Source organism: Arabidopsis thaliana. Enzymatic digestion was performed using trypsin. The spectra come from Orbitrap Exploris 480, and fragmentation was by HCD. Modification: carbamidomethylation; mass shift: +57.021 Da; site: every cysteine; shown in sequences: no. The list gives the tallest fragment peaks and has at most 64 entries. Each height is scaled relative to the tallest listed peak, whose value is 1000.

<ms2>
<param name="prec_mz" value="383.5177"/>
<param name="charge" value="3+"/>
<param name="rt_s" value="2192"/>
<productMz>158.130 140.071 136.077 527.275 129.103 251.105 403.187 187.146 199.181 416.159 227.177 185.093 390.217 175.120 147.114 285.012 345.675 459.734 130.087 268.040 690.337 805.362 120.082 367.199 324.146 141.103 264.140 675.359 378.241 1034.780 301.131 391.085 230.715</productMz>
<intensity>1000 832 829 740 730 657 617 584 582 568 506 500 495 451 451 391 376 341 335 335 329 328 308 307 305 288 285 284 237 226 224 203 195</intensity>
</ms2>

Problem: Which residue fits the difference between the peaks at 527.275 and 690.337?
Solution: The gap equals 163.062 and corresponds to tyrosine (Y), which has a residue mass of 163.063.

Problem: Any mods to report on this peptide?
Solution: No.

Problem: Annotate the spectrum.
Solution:
mz,ion
136.077,Imm-Y
527.275,y4
129.103,y1-H2O
403.187,y6^2+
416.159,int(DYH)
390.217,y3
147.114,y1
345.675,y5^2+
459.734,y7^2+
130.087,y1-NH3
690.337,y5
805.362,y6
264.140,y4^2+

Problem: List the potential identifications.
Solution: ETLDYHWGK [99%]

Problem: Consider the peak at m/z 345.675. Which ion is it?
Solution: Peak at m/z 345.675, assigned y5^2+: the last 5 residues (YHWGK), charge 2+.

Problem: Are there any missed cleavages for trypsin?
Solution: The peptide contains none.

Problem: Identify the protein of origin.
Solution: Superoxide dismutase [Fe] 2, chloroplastic (FSD2, Q9LU64), residues 72 to 80 (not unique: other genes encoding it, 3).